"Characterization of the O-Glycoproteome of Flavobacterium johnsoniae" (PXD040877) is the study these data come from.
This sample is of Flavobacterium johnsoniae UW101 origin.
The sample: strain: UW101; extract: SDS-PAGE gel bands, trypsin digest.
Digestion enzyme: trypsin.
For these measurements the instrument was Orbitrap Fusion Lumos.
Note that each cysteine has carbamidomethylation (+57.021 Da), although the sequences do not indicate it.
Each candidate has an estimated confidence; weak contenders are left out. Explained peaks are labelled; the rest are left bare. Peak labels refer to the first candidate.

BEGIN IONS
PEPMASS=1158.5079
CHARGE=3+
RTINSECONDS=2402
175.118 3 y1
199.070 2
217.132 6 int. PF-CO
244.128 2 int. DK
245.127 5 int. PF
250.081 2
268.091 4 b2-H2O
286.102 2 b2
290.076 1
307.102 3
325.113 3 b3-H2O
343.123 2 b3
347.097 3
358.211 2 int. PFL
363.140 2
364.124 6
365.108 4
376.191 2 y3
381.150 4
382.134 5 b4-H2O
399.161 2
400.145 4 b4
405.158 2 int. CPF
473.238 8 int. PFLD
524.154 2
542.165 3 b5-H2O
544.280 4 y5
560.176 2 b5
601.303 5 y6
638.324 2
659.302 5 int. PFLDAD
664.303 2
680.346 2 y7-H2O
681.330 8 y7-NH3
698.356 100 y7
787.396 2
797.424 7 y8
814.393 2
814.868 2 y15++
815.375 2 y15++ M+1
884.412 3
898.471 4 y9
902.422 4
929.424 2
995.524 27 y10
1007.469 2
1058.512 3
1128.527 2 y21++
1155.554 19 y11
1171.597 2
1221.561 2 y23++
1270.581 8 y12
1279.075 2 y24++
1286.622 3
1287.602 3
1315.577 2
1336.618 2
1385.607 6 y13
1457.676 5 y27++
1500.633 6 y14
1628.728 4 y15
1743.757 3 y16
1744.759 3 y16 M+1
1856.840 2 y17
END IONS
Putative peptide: (+42.01)-ENGGCPFLDADKDGVLDKDDDCPTVPGPASNR (confidence 70%); or other (confidence 30%)